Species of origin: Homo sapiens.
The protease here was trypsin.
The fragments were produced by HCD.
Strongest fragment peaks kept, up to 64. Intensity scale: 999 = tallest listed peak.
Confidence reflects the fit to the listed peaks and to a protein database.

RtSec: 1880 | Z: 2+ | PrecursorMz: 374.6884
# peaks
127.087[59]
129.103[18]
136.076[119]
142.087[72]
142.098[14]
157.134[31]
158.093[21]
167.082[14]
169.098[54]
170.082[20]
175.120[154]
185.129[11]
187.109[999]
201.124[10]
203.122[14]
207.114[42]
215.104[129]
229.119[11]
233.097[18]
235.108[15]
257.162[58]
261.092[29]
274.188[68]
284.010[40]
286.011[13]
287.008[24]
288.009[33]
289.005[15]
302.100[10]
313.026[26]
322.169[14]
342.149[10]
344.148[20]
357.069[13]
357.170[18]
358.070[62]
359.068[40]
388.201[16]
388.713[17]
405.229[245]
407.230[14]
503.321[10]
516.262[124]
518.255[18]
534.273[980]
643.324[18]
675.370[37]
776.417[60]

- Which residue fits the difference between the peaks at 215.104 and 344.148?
  The interval measures 129.044 and matches glutamate (E), residue mass 129.043.

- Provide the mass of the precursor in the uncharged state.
  747.362 Da, obtained as 2 × (m/z − 1.00728).

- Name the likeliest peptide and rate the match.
  DVEMVR
Estimated probability: 0.90

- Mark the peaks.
  158.093 is y1-NH3; 175.120 is y1; 187.109 is a2; 201.124 is internal VE-CO; 215.104 is b2; 229.119 is internal VE; 233.097 is internal EM-CO; 257.162 is y2-NH3; 261.092 is internal EM; 274.188 is y2; 344.148 is b3; 388.201 is y3-NH3; 405.229 is y3; 516.262 is y4-H2O; 534.273 is y4